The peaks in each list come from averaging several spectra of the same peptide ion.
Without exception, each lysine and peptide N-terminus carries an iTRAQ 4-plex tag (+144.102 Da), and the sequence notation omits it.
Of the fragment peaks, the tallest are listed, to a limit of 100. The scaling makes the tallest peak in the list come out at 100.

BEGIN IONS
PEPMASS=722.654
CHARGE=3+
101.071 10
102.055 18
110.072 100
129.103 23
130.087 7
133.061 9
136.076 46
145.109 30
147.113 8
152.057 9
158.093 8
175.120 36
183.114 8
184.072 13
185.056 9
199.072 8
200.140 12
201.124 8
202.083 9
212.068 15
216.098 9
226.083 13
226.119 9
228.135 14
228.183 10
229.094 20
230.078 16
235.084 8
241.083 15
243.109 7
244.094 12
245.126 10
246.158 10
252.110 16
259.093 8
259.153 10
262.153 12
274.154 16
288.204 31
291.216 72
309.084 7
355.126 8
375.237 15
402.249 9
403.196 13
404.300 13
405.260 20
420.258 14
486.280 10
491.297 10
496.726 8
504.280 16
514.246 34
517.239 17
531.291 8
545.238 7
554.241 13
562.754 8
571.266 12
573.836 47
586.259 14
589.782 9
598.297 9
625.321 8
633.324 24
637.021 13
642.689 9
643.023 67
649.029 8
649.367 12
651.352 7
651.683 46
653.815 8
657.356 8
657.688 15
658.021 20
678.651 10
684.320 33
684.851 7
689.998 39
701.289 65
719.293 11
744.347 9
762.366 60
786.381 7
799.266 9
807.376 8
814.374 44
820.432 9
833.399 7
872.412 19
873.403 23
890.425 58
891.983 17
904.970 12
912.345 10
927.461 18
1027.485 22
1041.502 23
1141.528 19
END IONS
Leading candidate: EENS[Phospho]DLLNHQEEEISR
Assignment confidence: confident
Formula: C82[13C]3H137N25[15N]O38P
Calculated monoisotopic mass: 2164.9396 Da
Bonds covered: 14 of 15
Order not fixed by the main ion series: S4-D5
Peak identities: immonium Q (101.071); immonium E (102.055); immonium H (110.072); tag ion (145.109); y1-NH3 (158.093); y1 (175.120); int. IS-H2O (183.114); int. LN-CO (200.140); int. IS (201.124); int. EN-CO (216.098); int. EN-H2O (226.083); int. LN (228.135); int. EE-H2O (241.083); int. EN (244.094); y2-NH3 (245.126); a1 (246.158); int. NH (252.110); int. EE (259.093); y2 (262.153); b1 (274.154); y3 (375.237); b2 (403.196); y4 (504.280); y8^2+ (514.246); b3 (517.239); y9-NH3^2+ (562.754); y9^2+ (571.266); b4-H3PO4 (586.259); b9-H3PO4^2+ (589.782); y5 (633.324); b10-H3PO4^2+ (653.815); p-H3PO4^3+ (689.998); b5-H3PO4 (701.289); y6 (762.366); b5 (799.266); b6-H3PO4 (814.374); y14-H3PO4^2+ (833.399); y7-H2O (872.412); y7-NH3 (873.403); y7 (890.425); b6 (912.345); b7-H3PO4 (927.461); y8 (1027.485); b8-H3PO4 (1041.502); y9 (1141.528)

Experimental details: Sample origin: Plasmodium falciparum. For these spectra the fragmentation method was HCD.